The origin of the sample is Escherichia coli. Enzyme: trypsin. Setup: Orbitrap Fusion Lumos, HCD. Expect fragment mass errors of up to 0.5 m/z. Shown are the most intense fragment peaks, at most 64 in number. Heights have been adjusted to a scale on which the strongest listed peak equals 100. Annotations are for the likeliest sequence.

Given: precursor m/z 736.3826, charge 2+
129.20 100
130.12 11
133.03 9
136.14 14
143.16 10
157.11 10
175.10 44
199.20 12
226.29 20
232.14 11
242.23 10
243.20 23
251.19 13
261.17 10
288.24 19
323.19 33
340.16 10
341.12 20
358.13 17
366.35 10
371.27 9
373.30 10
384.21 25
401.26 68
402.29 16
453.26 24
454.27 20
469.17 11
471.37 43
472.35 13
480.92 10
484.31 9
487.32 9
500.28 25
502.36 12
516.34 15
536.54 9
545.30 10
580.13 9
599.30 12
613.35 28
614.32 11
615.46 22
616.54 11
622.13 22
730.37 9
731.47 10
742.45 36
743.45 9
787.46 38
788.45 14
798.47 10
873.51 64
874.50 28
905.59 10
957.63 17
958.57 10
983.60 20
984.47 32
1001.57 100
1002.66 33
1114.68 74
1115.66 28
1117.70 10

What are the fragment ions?
- 175.10: y1 +R
- 401.26: y3 +PE
- 500.28: y4 +V
- 613.35: y5 +L
- 742.45: y6 +E
- 873.51: y7 +M
- 1001.57: y8 +Q
- 1114.68: y9 +L
- 622.13: y10(2+) +K
- 358.13: b3 +DNK
- 471.37: b4 +L
- 599.30: b5 +Q
- 730.37: b6 +M
- 157.11: y1-H2O
- 384.21: y3-NH3
- 984.47: y8-NH3
- 340.16: b3-H2O
- 341.12: b3-NH3
- 453.26: b4-H2O
- 402.29: y3 13C
- 472.35: b4 13C
- 614.32: y5 13C
- 743.45: y6 13C
- 874.50: y7 13C
- 1002.66: y8 13C
- 1115.66: y9 13C

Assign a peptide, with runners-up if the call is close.
DNKLQMELVPER, probability 99%

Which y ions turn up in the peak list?
y1, y3, y4, y5, y6, y7, y8, y9 and y10.

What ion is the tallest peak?
The peak at m/z 1001.57 belongs to y8, i.e. the last 8 residues (QMELVPER), charge 1+.

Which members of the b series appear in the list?
b3, b4, b5 and b6.

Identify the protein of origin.
DNA-directed RNA polymerase subunit beta (rpoB, P0A8V4), residues 234 to 245.